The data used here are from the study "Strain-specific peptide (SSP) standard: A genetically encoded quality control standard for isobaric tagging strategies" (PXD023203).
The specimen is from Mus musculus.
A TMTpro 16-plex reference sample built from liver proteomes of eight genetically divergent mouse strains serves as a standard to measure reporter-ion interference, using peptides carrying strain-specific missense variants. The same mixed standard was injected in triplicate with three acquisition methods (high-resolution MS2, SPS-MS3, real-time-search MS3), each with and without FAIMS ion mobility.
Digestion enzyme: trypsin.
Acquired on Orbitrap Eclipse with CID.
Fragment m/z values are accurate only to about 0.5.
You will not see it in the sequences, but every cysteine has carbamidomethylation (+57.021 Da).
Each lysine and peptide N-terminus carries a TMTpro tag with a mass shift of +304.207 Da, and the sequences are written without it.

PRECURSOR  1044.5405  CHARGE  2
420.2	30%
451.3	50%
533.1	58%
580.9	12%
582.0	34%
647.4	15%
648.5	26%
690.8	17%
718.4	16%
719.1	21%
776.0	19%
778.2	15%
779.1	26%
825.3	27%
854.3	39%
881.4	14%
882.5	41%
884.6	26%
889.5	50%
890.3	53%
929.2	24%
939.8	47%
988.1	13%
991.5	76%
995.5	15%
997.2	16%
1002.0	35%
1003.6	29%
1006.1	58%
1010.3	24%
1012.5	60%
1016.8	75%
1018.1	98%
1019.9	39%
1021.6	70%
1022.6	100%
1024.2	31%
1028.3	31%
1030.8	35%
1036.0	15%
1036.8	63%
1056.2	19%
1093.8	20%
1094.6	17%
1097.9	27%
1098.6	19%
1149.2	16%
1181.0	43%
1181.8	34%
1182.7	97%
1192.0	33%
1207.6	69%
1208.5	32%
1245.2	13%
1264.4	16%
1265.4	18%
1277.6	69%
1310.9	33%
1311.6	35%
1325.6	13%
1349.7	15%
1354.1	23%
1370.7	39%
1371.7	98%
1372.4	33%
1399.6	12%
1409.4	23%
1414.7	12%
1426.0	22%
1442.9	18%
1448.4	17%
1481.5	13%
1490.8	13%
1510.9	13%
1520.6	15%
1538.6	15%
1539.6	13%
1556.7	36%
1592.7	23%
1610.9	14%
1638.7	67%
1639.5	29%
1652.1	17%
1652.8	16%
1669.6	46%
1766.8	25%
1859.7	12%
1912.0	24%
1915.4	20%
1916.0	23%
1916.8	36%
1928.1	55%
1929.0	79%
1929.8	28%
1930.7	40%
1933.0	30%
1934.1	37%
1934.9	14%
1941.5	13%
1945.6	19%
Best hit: DINAYNGET(+27.99)PTEK
Reliability: moderate, 80%
Next best: DINAYNGETPT(+27.99)EK - very weak, 10%
From protein: Peroxiredoxin-6 (Prdx6, O08709) | Position in protein: 85-97 | Taxon: Mus musculus | Neutral mass: 2087.066 Da
Identified fragments (top candidate):
- 451.3: y1 +K
- 1036.8: y6
- 1093.8: y7 +G
- 1207.6: y8 +N
- 1370.7: y9 +Y
- 420.2: b1 +D
- 533.1: b2 +I
- 647.4: b3 +N
- 718.4: b4 +A
- 881.4: b5 +Y
- 995.5: b6 +N
- 1490.8: b11-H2O
- 778.2: y4 or y11++
- 1094.6: y7 iso1
- 1208.5: y8 iso1